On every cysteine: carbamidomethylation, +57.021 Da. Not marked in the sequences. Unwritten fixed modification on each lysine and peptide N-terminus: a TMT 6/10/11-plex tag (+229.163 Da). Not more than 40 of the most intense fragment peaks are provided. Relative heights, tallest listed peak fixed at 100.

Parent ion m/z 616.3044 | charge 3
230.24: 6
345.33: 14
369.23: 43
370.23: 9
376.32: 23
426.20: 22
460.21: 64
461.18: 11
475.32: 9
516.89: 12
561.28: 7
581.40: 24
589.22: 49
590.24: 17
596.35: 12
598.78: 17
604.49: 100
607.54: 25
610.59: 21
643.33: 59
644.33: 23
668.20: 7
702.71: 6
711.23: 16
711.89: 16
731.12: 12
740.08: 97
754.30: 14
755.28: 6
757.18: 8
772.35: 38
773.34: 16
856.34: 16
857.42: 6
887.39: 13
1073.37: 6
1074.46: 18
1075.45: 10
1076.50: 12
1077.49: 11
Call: ELTSDSSTENQGPPR, 0.60
Observed mass: 1845.891 Da
Assignments: y3 (369.23), y3 iso1 (370.23), y4 (426.20), b7 2+ (475.32), b8-H2O 2+ (516.89), b9-H2O 2+ (581.40), prec-H2O 3+ (610.59), y6 (668.20), b11 2+ (711.23), b12-H2O 2+ (731.12), b12 2+ (740.08)

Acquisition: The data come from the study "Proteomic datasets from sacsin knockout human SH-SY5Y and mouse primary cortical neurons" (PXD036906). The sample was prepared from Mus musculus. Digestion of the proteins employed trypsin. Ions fragmented via CID. Fragment masses are of low resolution, good to about 0.5 m/z.